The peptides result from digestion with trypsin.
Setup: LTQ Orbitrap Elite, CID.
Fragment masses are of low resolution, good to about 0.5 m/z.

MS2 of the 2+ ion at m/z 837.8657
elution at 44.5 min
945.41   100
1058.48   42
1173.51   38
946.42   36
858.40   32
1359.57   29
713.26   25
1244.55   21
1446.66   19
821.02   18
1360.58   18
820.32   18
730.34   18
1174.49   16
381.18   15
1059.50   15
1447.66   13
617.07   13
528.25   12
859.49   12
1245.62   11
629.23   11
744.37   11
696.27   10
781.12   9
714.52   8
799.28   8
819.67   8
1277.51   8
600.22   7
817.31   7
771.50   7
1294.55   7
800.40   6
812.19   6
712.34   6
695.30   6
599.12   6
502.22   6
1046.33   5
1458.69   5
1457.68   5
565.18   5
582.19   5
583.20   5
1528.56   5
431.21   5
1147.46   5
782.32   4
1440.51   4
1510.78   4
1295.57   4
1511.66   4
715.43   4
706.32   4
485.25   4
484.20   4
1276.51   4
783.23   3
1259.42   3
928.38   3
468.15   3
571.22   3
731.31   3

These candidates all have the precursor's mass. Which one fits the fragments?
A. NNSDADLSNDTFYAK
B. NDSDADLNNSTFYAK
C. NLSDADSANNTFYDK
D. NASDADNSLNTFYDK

Selected: A, NNSDADLSNDTFYAK. Matched b and y ions stand at 22 for A, 10 for B, 7 for C and 2 for D.

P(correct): 99%
Fragment matches:
* 381.18 = y3
* 431.21 = b4
* 484.20 = b5-H2O
* 485.25 = b5-NH3
* 502.22 = b5
* 528.25 = y4
* 599.12 = b6-H2O
* 600.22 = b6-NH3
* 617.07 = b6
* 629.23 = y5
* 712.34 = b7-H2O
* 713.26 = b7-NH3
* 730.34 = b7
* 731.31 = b7 iso1
* 744.37 = y6
* 781.12 = y14²⁺
* 799.28 = b8-H2O
* 817.31 = b8
* 858.40 = y7
* 859.49 = y7 iso1
* 928.38 = y8-NH3
* 945.41 = y8
* 946.42 = y8 iso1
* 1046.33 = b10
* 1058.48 = y9
* 1059.50 = y9 iso1
* 1147.46 = b11
* 1173.51 = y10
* 1174.49 = y10 iso1
* 1244.55 = y11
* 1245.62 = y11 iso1
* 1276.51 = b12-H2O
* 1277.51 = b12-NH3
* 1294.55 = b12
* 1295.57 = b12 iso1
* 1359.57 = y12
* 1360.58 = y12 iso1
* 1440.51 = b13-NH3
* 1446.66 = y13
* 1447.66 = y13 iso1
* 1457.68 = b13
* 1458.69 = b13 iso1
* 1528.56 = b14